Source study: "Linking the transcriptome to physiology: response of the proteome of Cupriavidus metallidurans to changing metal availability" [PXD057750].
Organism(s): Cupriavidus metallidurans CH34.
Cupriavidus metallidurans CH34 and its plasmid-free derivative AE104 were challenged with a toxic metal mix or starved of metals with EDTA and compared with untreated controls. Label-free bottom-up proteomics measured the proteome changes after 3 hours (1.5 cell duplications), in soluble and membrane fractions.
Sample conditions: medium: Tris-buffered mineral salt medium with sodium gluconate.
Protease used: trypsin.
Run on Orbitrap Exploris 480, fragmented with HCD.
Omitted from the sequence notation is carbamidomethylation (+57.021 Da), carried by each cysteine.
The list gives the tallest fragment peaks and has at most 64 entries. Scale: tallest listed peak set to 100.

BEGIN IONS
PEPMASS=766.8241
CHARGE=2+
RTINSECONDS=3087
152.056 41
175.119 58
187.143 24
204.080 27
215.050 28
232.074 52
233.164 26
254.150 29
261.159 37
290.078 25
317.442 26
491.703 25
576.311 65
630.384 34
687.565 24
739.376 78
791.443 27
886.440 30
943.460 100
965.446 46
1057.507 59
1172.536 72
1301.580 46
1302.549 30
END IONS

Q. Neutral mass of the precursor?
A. 1531.634 Da, calculated as (m/z − 1.00728) × 2.

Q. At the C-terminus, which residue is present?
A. Arginine, written R.

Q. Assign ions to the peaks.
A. y1 at 175.12, y5 at 576.31, y6 at 739.38, y7 at 886.44, y8 at 943.46, y9 at 1057.51, y10 at 1172.54, y11 at 1301.58, b2 at 232.07, a2 at 204.08, CE internal at 290.08

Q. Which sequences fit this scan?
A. {"ACEDNGFYSSLNR": "99%"}

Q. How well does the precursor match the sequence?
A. Calc. m/z 766.8254, error -1.6 ppm.

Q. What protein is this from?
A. Bifunctional protein FolD (folD, Q1LP48), residues 56 to 68.

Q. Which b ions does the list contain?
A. b2.

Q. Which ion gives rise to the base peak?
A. It is y8 at m/z 943.460: the last 8 residues (GFYSSLNR), charge 1+.